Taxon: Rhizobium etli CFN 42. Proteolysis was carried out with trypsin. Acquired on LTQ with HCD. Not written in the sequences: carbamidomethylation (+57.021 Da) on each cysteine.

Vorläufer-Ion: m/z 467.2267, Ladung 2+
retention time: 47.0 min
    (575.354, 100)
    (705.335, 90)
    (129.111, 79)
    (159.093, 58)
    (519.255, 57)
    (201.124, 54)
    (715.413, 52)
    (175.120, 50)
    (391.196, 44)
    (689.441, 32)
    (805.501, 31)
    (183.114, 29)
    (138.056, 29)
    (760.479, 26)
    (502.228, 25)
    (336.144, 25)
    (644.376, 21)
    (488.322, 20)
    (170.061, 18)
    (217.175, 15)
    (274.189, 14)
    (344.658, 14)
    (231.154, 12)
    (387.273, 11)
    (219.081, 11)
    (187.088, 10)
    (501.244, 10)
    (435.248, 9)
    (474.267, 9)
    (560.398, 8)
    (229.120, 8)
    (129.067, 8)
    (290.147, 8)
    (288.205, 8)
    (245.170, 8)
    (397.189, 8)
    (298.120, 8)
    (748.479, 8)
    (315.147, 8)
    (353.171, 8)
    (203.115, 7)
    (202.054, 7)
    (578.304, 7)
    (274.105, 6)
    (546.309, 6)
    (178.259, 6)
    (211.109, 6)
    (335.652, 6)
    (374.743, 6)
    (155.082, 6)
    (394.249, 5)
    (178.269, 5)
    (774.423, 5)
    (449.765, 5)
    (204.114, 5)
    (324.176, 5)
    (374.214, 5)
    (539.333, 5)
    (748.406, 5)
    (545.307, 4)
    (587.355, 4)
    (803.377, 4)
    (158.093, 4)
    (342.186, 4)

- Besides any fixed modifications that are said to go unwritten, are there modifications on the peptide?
  No, none.

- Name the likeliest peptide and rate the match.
  #1 EVWQTDR, probability 99%

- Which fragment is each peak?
  158.09 is y1-NH3, 159.09 is imm. W, 175.12 is y1, 201.12 is a2, 211.11 is b2-H2O, 229.12 is b2, 290.15 is y2, 344.66 is y5-NH3++, 353.17 is y5++, 391.20 is y3, 397.19 is b3-H2O, 501.24 is y4-H2O, 502.23 is y4-NH3, 519.26 is y4, 705.34 is y5

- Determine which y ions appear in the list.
  y1, y2, y3, y4 and y5.

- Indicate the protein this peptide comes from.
  Periplasmic component of the Tol biopolymer transport system (RHE_CH02370, Q2K7N6), residues 17 to 23.

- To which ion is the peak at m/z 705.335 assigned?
  The annotation at m/z 705.335 is y5, which stands for the last 5 residues (WQTDR), charge 1+.

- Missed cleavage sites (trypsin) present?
  Missed sites: 0.